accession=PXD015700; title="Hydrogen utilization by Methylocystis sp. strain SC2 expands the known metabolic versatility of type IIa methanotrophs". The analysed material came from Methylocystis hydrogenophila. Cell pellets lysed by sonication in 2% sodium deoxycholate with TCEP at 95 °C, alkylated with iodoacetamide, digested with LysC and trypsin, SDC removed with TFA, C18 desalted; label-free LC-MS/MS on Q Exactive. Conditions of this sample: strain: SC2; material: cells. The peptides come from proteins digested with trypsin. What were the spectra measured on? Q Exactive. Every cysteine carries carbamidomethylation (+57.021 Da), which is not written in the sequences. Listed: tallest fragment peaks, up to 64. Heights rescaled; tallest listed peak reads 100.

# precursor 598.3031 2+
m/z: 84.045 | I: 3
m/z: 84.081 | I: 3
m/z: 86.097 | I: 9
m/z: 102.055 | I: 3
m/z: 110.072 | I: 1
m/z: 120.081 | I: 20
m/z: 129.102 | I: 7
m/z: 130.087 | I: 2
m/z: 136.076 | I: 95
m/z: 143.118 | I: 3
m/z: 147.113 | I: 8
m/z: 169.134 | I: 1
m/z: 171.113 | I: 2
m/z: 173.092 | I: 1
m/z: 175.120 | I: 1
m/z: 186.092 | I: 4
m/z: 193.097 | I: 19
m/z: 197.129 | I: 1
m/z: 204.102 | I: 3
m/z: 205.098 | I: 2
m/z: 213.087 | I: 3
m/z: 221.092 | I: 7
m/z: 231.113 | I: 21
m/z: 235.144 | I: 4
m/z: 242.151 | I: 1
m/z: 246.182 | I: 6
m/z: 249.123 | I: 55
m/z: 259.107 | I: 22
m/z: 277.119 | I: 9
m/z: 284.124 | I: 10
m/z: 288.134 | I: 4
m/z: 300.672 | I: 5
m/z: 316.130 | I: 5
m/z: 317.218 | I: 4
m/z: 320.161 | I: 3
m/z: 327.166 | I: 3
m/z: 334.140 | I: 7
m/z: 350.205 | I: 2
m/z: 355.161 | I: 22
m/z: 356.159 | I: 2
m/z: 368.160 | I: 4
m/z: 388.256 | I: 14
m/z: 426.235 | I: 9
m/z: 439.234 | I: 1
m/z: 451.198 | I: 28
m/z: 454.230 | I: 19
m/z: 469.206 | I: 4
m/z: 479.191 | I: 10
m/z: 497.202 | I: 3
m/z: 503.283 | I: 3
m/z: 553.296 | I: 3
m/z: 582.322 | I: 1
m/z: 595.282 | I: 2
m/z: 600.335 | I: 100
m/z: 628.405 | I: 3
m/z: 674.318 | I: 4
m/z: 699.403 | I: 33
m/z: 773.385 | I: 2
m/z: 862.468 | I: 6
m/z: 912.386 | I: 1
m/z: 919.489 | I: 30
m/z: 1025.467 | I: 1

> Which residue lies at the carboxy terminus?
It is lysine (K).

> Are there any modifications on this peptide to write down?
No, there is none to report.

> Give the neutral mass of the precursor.
The calculation (m/z − 1.00728) × 2 returns 1194.592 Da.

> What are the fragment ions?
147.11 = y1 +K; 246.18 = y2 +V; 317.22 = y3 +A; 388.26 = y4 +A; 503.28 = y5 +D; 600.34 = y6 +P; 300.67 = y6^2+; 699.40 = y7 +V; 350.21 = y7^2+; 862.47 = y8 +Y; 919.49 = y9 +G; 277.12 = b2 +EF; 334.14 = b3 +G; 497.20 = b4 +Y; 129.10 = y1-H2O; 130.09 = y1-NH3; 582.32 = y6-H2O; 259.11 = b2-H2O; 316.13 = b3-H2O; 479.19 = b4-H2O; 102.06 = a1; 249.12 = a2; 469.21 = a4; 143.12 = internal AV-CO; 169.13 = internal VP-CO; 171.11 = internal AV; 193.10 = internal GY-CO; 197.13 = internal VP; 205.10 = internal FG; 213.09 = internal PD; 221.09 = internal GY; 242.15 = internal AAV; 284.12 = internal PDA; 320.16 = internal GYV; 355.16 = internal PDAA; 368.16 = internal FGY; 454.23 = internal PDAAV; 84.05 = E-H2O immonium; 84.08 = K-NH3 immonium; 120.08 = F immonium; 136.08 = Y immonium

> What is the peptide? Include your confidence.
  EFGYVPDAAVK - 99%

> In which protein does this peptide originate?
Formate dehydrogenase subunit gamma (EHO51_01445, A0A3G8M0S5, Methylocystis rosea), residues 36 to 46.

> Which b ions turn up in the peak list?
b2, b3 and b4.

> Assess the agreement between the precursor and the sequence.
The calculated m/z is 598.3033, so the error is -0.4 ppm.